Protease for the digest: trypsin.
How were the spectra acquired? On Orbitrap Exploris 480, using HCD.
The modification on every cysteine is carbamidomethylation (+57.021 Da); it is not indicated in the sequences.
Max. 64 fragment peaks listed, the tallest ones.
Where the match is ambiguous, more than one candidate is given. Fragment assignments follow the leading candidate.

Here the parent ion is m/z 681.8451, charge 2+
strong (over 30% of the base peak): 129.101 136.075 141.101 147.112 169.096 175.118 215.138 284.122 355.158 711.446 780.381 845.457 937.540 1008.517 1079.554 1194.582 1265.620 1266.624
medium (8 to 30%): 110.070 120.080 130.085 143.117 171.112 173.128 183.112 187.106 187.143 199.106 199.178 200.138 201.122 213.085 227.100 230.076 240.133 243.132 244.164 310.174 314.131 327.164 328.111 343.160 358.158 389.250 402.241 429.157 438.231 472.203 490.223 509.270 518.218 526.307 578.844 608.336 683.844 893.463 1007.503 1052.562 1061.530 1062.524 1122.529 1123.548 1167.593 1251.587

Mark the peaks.
y(1) at 175.118, y(3) at 389.250, y(4) at 526.307, y(7) at 845.457, y(8) at 1008.517, y(9) at 1079.554, y(10) at 1194.582, y(11) at 1265.620, b(2) at 169.096, b(3) at 284.122, b(4) at 355.158, b(5) at 518.218, y(9)-17 at 1062.524, a(2) at 141.101, a(4) at 327.164, a(5) at 490.223, int TL-28 at 187.143, int TL at 215.138, immonium H at 110.070, immonium Y at 136.075, y(11) M+1 at 1266.624

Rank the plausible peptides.
PADAYYGVHTLR
Match probability: 99%
Next best: none found

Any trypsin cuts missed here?
None were missed.

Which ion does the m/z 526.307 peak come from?
mz=526.307; ion=y(4); description=the last 4 residues (HTLR), charge 1+